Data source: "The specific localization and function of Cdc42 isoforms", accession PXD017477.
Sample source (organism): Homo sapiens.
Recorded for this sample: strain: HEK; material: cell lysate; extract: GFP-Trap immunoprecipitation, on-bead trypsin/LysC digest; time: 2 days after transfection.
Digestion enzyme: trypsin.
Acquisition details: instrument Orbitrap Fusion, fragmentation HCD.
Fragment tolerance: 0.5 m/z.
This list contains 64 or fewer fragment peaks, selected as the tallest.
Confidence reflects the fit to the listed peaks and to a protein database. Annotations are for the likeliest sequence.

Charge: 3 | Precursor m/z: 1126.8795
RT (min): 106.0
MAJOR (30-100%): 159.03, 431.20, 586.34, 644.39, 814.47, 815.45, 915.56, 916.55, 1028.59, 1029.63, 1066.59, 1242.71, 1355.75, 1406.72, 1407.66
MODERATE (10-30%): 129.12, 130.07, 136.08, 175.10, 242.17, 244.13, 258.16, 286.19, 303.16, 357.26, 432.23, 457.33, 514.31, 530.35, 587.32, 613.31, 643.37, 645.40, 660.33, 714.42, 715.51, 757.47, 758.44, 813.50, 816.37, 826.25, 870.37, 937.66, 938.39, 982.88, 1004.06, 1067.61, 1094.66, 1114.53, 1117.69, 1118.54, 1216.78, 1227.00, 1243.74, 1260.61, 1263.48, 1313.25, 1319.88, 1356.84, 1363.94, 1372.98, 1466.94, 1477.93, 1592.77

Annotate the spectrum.
m/z 175.10: y1 +R
m/z 303.16: y2 +Q
m/z 431.20: y3 +Q
m/z 530.35: y4 +V
m/z 644.39: y5 +N
m/z 757.47: y6 +I
m/z 814.47: y7 +G
m/z 915.56: y8 +T
m/z 1028.59: y9 +L
m/z 1242.71: y11 +DV
m/z 1355.75: y12 +L
m/z 1319.88: y23++
m/z 514.31: b5
m/z 613.31: b6 +V
m/z 870.37: b8 +QE
m/z 1114.53: b10 +ED
m/z 1406.72: b12 +YE
m/z 1592.77: b13 +W
m/z 286.19: y2-NH3
m/z 1260.61: b11-NH3
m/z 1117.69: b20-H2O++
m/z 136.08: imm. Y
m/z 159.03: imm. W
m/z 645.40: y5 iso1
m/z 758.44: y6 iso1
m/z 815.45: y7 iso1
m/z 916.55: y8 iso1
m/z 1029.63: y9 iso1
m/z 1243.74: y11 iso1
m/z 1356.84: y12 iso1
m/z 1407.66: b12 iso1

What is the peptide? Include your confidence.
TAGHFVQEEDYEWGSSSILDVLTGINVQQR (99%)

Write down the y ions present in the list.
y1, y2, y3, y4, y5, y6, y7, y8, y9, y11, y12 and y23.

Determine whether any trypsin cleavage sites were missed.
It has none.

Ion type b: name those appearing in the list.
b5, b6, b8, b10, b12 and b13.

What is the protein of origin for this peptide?
DNA topoisomerase 2-binding protein 1 (TOPBP1, Q92547), residues 1339 to 1368.